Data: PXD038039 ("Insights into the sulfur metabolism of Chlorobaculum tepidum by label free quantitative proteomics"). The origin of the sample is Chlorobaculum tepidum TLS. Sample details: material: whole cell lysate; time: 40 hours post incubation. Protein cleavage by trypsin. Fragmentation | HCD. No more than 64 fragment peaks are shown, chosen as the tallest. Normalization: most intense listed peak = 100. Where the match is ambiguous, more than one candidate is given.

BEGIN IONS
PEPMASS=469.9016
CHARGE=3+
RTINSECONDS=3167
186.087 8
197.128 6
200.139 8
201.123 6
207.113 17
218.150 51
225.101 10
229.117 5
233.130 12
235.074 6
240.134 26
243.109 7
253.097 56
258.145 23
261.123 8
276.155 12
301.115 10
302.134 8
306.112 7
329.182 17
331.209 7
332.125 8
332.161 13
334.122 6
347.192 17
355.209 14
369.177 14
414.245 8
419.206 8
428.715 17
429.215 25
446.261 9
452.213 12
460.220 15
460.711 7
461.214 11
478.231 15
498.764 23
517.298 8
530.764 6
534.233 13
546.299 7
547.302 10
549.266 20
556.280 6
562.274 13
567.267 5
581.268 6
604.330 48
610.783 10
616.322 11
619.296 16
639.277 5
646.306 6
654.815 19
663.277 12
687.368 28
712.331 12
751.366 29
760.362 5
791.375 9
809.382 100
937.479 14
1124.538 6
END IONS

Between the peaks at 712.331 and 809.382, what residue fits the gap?
Measured gap 97.051 versus residue mass 97.053: a match to proline (P).

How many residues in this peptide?
12 residues long.

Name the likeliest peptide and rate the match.
1. VANGEKPYAW(ox)EK (0.90)

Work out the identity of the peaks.
276.16 y2; 478.23 y3; 549.27 y4; 712.33 y5; 809.38 y6; 937.48 y7; 562.27 y9^2; 619.30 y10^2; 654.82 y11^2; 258.15 y2-H2O; 460.22 y3-H2O; 791.38 y6-H2O; 610.78 y10-NH3^2; 646.31 y11-NH3^2; 243.11 int. ANG; 301.12 int. NGE; 332.16 int. PYA; 534.23 int. PYAW(ox); 663.28 int. PYAW(ox)E

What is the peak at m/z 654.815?
That peak, m/z 654.815, is y11^2: the last 11 residues (ANGEKPYAWEK), charge 2+.

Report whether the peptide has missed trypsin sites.
Zero.

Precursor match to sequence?
Calculation gives m/z 469.9016, hence an error of 0.0 ppm.

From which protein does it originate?
L-cysteine S-thiosulfotransferase subunit SoxA (soxA, Q8KDM7), residues 139 to 150.